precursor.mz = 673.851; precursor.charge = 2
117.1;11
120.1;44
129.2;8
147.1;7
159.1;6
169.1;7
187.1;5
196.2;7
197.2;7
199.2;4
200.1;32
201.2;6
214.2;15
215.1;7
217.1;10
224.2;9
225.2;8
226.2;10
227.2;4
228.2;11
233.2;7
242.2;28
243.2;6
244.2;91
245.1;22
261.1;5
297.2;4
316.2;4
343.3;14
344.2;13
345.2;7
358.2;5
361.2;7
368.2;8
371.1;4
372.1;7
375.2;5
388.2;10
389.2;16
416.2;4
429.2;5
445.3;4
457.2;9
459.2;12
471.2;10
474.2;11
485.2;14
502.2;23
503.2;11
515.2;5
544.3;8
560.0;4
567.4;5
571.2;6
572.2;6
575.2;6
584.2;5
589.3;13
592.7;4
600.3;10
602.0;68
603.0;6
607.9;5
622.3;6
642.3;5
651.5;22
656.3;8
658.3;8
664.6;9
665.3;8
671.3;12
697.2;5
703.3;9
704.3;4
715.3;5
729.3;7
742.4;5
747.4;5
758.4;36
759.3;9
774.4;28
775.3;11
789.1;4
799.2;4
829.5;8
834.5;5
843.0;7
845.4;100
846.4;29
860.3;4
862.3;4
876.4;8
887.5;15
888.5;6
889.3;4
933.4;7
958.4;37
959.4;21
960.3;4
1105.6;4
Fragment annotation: {"147.1": "y1 +K", "244.2": "y2 +P", "343.3": "y3 +V", "471.2": "y5 +GA", "600.3": "y6 +E", "671.3": "y7 +A", "758.4": "y8 +S", "845.4": "y9 +S", "958.4": "y10 +L", "1105.6": "y11 +F", "602.0": "y12^2 +P", "242.2": "b2 +(cam)-SP", "389.2": "b3 +F", "502.2": "b4 +L", "589.3": "b5 +S", "747.4": "b7 +SA", "876.4": "b8 +E", "933.4": "b9 +G", "226.2": "y2-H2O", "224.2": "b2-H2O", "371.1": "b3-H2O", "485.2": "b4-NH3", "571.2": "b5-H2O", "658.3": "b6-H2O", "729.3": "b7-H2O", "117.1": "a1", "214.2": "a2", "361.2": "a3", "474.2": "a4", "120.1": "imm F", "759.3": "y8 isotope", "846.4": "y9 isotope", "959.4": "y10 isotope"}
Assignment: (cam)-SPFLSSAEGAVPK, 80%

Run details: For digestion, trypsin was used. Fragmentation: HCD. MS2 resolution: low (0.5 m/z tolerance).